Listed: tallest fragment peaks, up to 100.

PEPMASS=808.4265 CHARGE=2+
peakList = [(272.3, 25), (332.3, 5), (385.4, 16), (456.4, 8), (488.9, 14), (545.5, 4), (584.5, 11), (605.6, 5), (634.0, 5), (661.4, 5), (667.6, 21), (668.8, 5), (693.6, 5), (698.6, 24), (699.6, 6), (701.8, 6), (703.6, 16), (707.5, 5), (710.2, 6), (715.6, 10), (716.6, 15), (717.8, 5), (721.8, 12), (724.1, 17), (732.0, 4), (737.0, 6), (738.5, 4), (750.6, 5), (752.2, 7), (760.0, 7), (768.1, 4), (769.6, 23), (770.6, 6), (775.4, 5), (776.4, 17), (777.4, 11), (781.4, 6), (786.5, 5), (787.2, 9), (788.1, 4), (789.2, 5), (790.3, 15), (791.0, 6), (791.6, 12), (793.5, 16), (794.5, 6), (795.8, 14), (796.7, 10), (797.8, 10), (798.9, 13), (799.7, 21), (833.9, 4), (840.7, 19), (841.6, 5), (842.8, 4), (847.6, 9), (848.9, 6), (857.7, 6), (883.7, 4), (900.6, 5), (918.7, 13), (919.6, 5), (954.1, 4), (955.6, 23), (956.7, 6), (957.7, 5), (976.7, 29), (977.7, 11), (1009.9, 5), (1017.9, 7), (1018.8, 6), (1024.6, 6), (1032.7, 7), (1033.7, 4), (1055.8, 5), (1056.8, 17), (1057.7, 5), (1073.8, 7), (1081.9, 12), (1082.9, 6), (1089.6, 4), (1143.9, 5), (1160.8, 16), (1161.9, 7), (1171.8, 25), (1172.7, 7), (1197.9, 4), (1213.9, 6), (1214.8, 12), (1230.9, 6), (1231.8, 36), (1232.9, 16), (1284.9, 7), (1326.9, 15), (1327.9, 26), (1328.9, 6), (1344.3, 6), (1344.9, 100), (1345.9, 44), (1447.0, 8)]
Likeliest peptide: LAFLDTDAANQALPR (99%)
Chemical formula: C71H114N20O23; Precursor mass error: +1.2 ppm; Bond coverage: 12 of 14; Neutral mass: 1614.838 Da
Explained peaks:
  1344.9 b13
  1345.9 b13 isotope
  1231.8 b12
  1327.9 b13-NH3
  272.3 y2
  1171.8 y11
  698.6 y6
  769.6 y7
  955.6 y9
  799.7 p-H2O++
  840.7 y8
  1056.8 y10
  776.4 b7
  385.4 y3
  1160.8 b11
  1232.9 b12 isotope
  1326.9 b13-H2O
  716.6 y13++
  918.7 b9
  1214.8 b12-NH3
  777.4 b7 isotope
  584.5 y5
  847.6 b8
  456.4 y4
  1172.7 y11 isotope
  1032.7 b10
  1161.9 b11 isotope
  1284.9 y12
  1213.9 b12-H2O
  770.6 y7 isotope
  1328.9 b13-NH3 isotope
  699.6 y6 isotope
  956.7 y9 isotope
  919.6 b9 isotope
  841.6 y8 isotope
  900.6 b9-H2O
  1057.7 y10 isotope
  332.3 b3
  1033.7 b10 isotope

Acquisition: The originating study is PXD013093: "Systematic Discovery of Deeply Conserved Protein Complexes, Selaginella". Taxon: Selaginella moellendorffii. Experimental condition: run type: fraction series; material: green tissue; extract: native protein extract, size exclusion chromatography; fraction: SEC fraction 05. Cleavage enzyme: trypsin. Note that the instrument was Orbitrap Fusion Lumos. The fragment scans are low resolution (about ±0.5 m/z).